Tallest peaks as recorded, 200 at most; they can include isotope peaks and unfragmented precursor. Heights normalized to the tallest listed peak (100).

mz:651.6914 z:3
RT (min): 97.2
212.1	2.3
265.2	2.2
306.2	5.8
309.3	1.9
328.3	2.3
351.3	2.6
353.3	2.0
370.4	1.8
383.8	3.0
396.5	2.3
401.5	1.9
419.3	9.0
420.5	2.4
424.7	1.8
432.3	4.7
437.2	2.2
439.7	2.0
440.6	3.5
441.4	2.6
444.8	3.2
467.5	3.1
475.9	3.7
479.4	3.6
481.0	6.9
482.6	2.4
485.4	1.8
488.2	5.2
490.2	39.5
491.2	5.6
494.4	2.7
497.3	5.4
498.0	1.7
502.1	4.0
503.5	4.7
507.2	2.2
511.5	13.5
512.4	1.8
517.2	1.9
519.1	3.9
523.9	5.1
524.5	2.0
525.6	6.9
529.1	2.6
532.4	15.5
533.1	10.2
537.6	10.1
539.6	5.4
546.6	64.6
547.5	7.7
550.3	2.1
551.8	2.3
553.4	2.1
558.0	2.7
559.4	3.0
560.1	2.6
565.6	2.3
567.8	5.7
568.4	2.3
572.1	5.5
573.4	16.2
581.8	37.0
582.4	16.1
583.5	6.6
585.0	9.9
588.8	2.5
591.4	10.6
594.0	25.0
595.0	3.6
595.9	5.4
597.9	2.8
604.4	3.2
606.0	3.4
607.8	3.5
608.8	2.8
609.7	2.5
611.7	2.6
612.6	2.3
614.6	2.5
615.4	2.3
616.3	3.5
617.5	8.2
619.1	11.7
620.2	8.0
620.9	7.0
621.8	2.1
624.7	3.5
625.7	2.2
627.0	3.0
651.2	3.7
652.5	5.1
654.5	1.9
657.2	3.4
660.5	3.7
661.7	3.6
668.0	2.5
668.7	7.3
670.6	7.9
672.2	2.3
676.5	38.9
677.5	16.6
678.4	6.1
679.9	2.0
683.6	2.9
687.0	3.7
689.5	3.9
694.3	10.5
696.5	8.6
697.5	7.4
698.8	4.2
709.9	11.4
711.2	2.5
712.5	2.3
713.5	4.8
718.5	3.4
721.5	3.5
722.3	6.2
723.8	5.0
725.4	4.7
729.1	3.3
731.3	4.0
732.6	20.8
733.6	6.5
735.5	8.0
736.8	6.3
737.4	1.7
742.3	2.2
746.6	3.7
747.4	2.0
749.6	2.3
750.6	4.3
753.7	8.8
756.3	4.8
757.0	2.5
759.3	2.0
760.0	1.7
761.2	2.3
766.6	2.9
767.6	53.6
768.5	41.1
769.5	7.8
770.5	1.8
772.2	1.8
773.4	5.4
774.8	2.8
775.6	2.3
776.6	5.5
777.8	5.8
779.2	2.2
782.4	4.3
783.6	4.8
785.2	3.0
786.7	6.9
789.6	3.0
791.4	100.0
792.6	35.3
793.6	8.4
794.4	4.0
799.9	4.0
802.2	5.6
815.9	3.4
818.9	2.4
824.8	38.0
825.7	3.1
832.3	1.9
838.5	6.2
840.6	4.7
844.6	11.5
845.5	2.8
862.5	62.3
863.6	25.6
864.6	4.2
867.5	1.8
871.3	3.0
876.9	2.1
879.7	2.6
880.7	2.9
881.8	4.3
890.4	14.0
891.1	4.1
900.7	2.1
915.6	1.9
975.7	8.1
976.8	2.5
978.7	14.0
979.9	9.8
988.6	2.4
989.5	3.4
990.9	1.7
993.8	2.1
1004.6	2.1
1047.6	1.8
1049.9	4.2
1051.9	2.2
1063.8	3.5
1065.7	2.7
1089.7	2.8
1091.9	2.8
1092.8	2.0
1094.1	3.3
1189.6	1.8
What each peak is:
- y2, 306.2
- y3, 419.3
- y3 13C, 420.5
- y4 or b9^2, 490.2
- b10-H2O^2, 537.6
- b10^2, 546.6
- b11^2 or b5, 581.8
- y11-H2O^2, 585.0
- y11^2, 594.0
- y6, 676.5
- y6 13C, 677.5
- b6, 696.5
- b14^2, 732.6
- b7, 767.6
- y7, 791.4
- y7 13C, 792.6
- b16^2, 824.8
- y8-H2O, 844.6
- y8-H2O 13C, 845.5
- y8, 862.5
- y8 13C, 863.6
- b17^2, 890.4
- y9, 975.7
- y9 13C, 976.8
- b9, 978.7
- y10, 1089.7
Sequence: IVRLVDAPNLADGEAIMR, 99%
Formula: C84H145N25O26S
Theoretical neutral mass: 1952.0513 Da
Bonds covered: 11 of 17
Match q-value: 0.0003
Residues whose order the peaks leave open: I1-D6, G13-E14

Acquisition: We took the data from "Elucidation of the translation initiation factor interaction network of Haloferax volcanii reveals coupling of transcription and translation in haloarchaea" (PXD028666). The sample was prepared from Haloferax volcanii. The protease here was trypsin. MS instrument: LTQ Orbitrap Velos | fragmentation: CID. Fragment masses are of low resolution, good to about 0.5 m/z.